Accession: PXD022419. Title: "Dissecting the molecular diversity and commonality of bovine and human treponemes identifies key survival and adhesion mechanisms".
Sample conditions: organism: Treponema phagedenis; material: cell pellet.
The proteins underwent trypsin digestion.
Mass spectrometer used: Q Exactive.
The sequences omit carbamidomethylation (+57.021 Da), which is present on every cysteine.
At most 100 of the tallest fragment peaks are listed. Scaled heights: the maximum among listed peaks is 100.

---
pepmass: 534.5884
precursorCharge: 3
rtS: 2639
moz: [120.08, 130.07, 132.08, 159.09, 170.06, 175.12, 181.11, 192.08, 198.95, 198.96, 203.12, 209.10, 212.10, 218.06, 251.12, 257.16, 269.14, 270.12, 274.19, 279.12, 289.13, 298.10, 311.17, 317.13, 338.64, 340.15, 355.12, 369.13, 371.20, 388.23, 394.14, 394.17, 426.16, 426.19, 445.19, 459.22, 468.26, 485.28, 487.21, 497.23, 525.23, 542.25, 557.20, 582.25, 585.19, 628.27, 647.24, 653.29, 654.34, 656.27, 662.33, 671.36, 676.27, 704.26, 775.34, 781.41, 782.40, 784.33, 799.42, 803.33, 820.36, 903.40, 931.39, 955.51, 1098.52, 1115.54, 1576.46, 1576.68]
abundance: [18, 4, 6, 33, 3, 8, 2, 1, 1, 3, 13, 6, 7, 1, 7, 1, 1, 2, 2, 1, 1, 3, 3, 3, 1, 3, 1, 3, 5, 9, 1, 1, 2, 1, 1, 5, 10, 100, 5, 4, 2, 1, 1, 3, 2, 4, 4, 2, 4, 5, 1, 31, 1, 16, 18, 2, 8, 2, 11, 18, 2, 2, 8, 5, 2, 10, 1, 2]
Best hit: FMAHCGVQWPNVR
Probability: 0.99
Mods: only the fixed ones | Formula: C71H104N22O17S2 | Theoretical neutral mass: 1600.7391 Da | Precursor mass error: +2.6 ppm | Bond coverage: 10 of 12 | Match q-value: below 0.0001 | Protein match: CoA-transferase subunit beta (gctB, A0A0B7GUQ3) | Residues: 74-86 | Measured neutral mass: 1600.743 Da | Order not fixed by the main ion series: F1-M2, A3-H4
Peak identities:
m/z 120.08: immonium F
m/z 159.09: immonium W
m/z 175.12: y1+
m/z 181.11: int AH-CO
m/z 209.10: int AH
m/z 212.10: int PN
m/z 218.06: int CG
m/z 251.12: a2+
m/z 257.16: y2-NH3+
m/z 274.19: y2+
m/z 279.12: b2+
m/z 298.10: int HC
m/z 311.17: int PNV
m/z 317.13: int CGV
m/z 340.15: int MAH
m/z 355.12: int HCG
m/z 369.13: int AHC
m/z 371.20: y3-NH3+
m/z 388.23: y3+
m/z 426.16: int AHCG
m/z 445.19: int CGVQ
m/z 459.22: a4+
m/z 468.26: y4-NH3+
m/z 485.28: y4+
m/z 487.21: b4+
m/z 647.24: b5+
m/z 654.34: y5-NH3+
m/z 671.36: y5+
m/z 676.27: a6+
m/z 704.26: b6+
m/z 775.34: a7+
m/z 782.40: y6-NH3+
m/z 799.42: y6+
m/z 803.33: b7+
m/z 903.40: a8+
m/z 931.39: b8+
m/z 955.51: y8+
m/z 1098.52: y9-NH3+
m/z 1115.54: y9+